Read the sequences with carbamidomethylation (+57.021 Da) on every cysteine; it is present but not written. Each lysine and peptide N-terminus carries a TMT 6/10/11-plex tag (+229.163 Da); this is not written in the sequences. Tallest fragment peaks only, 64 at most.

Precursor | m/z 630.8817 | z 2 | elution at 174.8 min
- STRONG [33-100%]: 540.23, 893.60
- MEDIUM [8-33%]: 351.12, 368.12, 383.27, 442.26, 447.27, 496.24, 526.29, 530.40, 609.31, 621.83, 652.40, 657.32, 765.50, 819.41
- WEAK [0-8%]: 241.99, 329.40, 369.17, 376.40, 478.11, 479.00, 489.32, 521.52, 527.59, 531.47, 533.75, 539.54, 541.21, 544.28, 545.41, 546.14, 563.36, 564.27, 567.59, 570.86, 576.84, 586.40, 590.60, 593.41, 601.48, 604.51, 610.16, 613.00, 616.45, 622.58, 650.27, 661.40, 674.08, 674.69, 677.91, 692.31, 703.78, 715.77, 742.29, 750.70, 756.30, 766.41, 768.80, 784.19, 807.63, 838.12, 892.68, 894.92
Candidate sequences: {"IVPIIQWY": 0.98}
Mods: only the fixed ones
Molecular formula: C61[13C]4H98N11[15N]O13
Mass error: +0.6 ppm
Explained intensity: 43%
Bond coverage: 4 of 7
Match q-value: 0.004
From protein: Uncharacterized protein (PAPYR_5158, A0ABQ8UI33)
Specificity: one end was not made by the enzyme
Annotation:
b6: 893.60
y2: 368.12
b5: 765.50
b2: 442.26
y6: 819.41
y2-NH3: 351.12
y3: 496.24
prec-H2O 2+: 621.83
b4: 652.40
y4: 609.31
b5 isotope: 766.41
y2 isotope: 369.17

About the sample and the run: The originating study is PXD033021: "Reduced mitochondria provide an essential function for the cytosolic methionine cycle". organism=Paratrimastix pyriformis. The study maps the subcellular proteome of the free-living anaerobic flagellate Paratrimastix pyriformis, which has reduced mitochondria, using LOPIT. Differential centrifugation fractions were TMT-labelled, pooled into one multiplex and split into high-pH reversed-phase fractions, to assign proteins to organelles including those of one-carbon folate metabolism. The proteins had been digested by trypsin. How were the spectra acquired? On Orbitrap Fusion, using CID. Fragments were measured at unit resolution, so match them within 0.5 m/z.